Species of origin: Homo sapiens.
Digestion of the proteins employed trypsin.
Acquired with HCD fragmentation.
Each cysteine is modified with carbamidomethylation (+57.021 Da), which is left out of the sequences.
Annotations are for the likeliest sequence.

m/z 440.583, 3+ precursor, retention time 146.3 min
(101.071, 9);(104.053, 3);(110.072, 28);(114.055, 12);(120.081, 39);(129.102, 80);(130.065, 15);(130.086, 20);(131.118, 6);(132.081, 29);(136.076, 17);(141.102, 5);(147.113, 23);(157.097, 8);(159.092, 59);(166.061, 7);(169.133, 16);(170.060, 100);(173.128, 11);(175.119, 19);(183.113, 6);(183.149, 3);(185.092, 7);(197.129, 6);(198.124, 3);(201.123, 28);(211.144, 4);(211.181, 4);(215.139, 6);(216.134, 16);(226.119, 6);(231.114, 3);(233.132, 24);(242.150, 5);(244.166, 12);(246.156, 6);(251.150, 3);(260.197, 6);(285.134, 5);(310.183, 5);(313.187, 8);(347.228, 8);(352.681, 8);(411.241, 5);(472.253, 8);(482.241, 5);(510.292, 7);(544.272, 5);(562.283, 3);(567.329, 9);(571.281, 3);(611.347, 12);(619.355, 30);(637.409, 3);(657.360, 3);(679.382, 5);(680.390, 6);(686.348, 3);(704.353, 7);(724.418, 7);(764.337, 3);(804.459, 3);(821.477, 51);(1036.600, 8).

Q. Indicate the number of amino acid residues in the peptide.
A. Peptide length = 11 residues.

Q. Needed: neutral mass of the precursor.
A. First m/z − 1.00728, then × 3: 1318.727 Da.

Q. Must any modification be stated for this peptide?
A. No, none to report.

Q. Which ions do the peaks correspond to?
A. y1 at 147.113, y2 at 260.197, y3 at 347.228, y4 at 510.292, y5 at 611.347, y6 at 724.418, y7 at 821.477, y7^2 at 411.241, y9 at 1036.600, y10^2 at 567.329, y1-H2O at 129.102, y1-NH3 at 130.086, y7-NH3 at 804.459, b4-NH3 at 482.241, PSK internal at 313.187, PLTYS internal at 562.283, immonium Y at 136.076, immonium W at 159.092

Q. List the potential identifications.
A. WPSKPLTYSLK
ID confidence: 0.99

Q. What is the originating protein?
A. Spermatogenesis-associated protein 31C1 (SPATA31C1, P0DKV0), residues 774 to 784.

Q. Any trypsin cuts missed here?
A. It has none.